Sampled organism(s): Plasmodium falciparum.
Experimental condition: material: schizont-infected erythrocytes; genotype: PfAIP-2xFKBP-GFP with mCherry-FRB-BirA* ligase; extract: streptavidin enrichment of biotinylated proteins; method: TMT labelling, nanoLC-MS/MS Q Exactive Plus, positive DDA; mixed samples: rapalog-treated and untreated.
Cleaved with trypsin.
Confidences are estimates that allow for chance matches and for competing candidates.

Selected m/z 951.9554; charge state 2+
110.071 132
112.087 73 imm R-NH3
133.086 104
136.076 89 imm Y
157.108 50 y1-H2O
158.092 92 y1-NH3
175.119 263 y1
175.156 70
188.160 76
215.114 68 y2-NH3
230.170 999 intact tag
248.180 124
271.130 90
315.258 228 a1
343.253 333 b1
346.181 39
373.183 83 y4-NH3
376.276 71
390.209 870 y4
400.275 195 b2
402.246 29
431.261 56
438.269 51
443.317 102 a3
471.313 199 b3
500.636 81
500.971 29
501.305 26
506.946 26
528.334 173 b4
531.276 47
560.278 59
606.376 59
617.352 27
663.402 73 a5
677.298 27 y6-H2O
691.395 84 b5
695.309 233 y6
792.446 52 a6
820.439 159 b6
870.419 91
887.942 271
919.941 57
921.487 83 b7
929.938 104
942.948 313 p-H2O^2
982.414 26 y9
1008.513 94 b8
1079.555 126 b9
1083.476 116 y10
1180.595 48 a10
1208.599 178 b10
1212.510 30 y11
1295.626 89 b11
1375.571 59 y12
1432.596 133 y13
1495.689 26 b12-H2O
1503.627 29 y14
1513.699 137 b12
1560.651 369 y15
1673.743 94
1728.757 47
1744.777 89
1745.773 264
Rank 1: [+229.1629]-LGAGYETSAESW[+31.9898]GTGR
Confidence: 90%
Modifications: a TMT 6/10/11-plex tag on the N-terminus and dioxidation on W12
Monoisotopic mass: 1901.8958 Da
Bond coverage: 13 of 15
From protein: Large ribosomal subunit protein uL4 (PF3D7_0507100, Q8I431)
Location: 56-71
Precursor neutral mass: 1901.896 Da